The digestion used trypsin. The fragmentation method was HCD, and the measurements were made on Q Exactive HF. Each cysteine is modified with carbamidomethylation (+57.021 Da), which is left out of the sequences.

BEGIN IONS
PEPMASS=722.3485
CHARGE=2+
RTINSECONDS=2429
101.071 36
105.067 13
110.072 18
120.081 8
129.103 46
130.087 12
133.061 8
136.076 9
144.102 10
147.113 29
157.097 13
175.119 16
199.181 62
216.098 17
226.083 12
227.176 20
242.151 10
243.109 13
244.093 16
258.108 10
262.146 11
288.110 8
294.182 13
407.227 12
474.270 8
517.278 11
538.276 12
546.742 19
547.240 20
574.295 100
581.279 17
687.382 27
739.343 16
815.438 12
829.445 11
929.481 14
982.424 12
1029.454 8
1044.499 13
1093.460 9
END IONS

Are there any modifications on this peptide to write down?
No modification to report.

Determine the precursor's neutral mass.
From (m/z − 1.00728) × 2 we get 1442.682 Da.

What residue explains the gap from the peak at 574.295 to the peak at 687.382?
Gap: 113.087 | Match: leucine or isoleucine (L/I) | Residue mass: 113.084

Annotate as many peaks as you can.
{"Q immonium": 101.07, "a(2)": 129.10, "b(2)": 157.10, "y(1)": 175.12, "y(5)": 574.30, "y(6)": 687.38, "y(7)": 815.44, "y(8)": 929.48, "y(9)": 1044.50}

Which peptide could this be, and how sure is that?
GVDQDNQLPNTSR
Confidence in the match: 99%

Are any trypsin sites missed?
No.

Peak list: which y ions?
y1, y5, y6, y7, y8 and y9.